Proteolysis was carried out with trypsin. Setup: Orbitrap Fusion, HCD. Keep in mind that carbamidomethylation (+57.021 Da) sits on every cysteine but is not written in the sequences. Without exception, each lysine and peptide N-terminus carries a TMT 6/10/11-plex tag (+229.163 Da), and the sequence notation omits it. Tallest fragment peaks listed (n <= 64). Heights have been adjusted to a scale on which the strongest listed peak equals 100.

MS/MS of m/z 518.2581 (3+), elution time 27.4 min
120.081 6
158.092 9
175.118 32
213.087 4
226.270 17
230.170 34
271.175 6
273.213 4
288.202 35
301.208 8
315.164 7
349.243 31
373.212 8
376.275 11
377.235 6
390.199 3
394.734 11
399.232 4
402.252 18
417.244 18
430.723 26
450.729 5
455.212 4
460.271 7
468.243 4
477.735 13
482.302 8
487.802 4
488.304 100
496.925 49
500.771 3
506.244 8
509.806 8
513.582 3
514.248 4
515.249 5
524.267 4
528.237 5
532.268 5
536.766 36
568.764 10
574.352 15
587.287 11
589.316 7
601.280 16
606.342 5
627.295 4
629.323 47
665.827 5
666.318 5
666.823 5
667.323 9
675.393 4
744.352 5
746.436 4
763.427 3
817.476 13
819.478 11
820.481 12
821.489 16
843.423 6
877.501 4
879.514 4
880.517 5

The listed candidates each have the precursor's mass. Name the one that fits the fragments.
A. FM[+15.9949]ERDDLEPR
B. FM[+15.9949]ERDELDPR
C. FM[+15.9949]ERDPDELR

The answer is C.

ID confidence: confident
Peak annotations: 175.118 y1 | 288.202 y2 | 417.244 y3 | 532.268 y4 | 629.323 y5 | 315.164 y5²⁺ | 744.352 y6 | 450.729 y7²⁺ | 515.249 y8²⁺ | 377.235 b1 | 524.267 b2 | 568.764 b7²⁺ | 158.092 y1-NH3 | 271.175 y2-NH3 | 399.232 y3-H2O | 506.244 y8-H2O²⁺ | 460.271 b2-CH4SO | 589.316 b3-CH4SO | 349.243 a1 | 496.925 parent-CH4SO³⁺ | 455.212 internal PDEL | 120.081 imm(F) | 230.170 intact tag